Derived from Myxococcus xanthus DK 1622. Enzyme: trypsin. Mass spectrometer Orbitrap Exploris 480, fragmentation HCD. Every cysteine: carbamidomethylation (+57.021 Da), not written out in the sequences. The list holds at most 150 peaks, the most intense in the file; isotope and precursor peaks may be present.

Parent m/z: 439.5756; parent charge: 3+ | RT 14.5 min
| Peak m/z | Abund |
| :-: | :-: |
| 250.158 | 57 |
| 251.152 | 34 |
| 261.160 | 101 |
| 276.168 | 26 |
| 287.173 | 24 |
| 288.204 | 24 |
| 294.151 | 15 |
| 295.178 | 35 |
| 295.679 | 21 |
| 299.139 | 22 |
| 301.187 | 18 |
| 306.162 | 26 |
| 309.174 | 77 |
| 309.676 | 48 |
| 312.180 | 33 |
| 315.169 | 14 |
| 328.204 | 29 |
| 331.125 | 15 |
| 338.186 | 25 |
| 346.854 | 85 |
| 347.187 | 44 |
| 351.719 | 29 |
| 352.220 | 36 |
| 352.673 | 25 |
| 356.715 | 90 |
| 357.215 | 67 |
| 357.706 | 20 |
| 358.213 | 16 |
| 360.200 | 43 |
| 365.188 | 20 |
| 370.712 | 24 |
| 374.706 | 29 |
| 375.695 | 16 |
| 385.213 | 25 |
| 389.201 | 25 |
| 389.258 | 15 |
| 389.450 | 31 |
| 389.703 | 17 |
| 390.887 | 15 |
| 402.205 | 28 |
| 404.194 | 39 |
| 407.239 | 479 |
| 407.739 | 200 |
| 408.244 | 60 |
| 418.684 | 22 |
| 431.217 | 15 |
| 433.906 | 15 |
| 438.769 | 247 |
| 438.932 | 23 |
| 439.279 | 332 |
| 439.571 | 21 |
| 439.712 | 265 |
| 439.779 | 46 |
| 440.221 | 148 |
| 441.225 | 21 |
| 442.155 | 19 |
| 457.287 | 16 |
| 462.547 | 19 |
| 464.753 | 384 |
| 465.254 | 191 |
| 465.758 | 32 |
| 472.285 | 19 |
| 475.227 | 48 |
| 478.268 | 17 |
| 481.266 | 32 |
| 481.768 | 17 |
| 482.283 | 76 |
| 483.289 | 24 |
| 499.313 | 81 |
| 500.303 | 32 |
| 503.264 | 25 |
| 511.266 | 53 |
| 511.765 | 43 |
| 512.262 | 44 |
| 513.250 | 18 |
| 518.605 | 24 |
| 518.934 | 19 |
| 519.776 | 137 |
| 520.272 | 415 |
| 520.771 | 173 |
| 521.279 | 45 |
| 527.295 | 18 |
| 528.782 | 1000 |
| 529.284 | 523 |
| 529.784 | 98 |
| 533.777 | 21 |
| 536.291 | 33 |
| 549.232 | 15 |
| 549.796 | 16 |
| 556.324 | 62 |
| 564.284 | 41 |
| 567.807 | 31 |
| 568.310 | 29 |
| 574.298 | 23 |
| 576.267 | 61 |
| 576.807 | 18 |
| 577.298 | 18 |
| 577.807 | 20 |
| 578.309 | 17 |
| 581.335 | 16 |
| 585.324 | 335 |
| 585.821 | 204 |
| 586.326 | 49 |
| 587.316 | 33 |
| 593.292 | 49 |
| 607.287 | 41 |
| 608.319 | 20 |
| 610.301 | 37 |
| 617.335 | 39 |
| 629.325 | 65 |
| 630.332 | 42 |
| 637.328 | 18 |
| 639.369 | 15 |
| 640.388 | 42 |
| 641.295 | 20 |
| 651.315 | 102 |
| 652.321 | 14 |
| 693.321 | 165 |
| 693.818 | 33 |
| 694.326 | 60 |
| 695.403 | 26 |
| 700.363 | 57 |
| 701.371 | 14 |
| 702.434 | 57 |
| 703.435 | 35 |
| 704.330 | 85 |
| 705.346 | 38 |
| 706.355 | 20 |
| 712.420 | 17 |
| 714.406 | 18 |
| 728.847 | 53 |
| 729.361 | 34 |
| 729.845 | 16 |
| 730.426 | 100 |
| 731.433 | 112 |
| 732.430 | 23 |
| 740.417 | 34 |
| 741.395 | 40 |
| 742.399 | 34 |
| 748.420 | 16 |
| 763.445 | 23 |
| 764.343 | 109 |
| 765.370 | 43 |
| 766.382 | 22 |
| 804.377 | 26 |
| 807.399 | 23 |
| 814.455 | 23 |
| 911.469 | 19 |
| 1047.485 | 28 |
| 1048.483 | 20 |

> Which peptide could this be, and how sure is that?
1) FLQDTGGVPARR | almost certain, 99%

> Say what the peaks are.
499.313 y4+; 250.158 y4++; 328.204 y6++; 712.420 y7+; 356.715 y7++; 407.239 y8++; 464.753 y9++; 528.782 y10++; 585.324 y11++; 261.160 b2+; 482.283 y4-NH3+; 911.469 y9-NH3+; 519.776 y10-H2O++; 520.272 y10-NH3++; 576.807 y11-NH3++; 439.571 prec+++; 315.169 internal TGGV; 331.125 internal DTGG; 357.215 y7++ 13C; 407.739 y8++ 13C; 408.244 y8++ 13C2; 465.254 y9++ 13C; 465.758 y9++ 13C2; 483.289 y4-NH3+ 13C; 520.771 y10-NH3++ 13C; 529.284 y10++ 13C; 529.784 y10++ 13C2; 585.821 y11++ 13C; 586.326 y11++ 13C2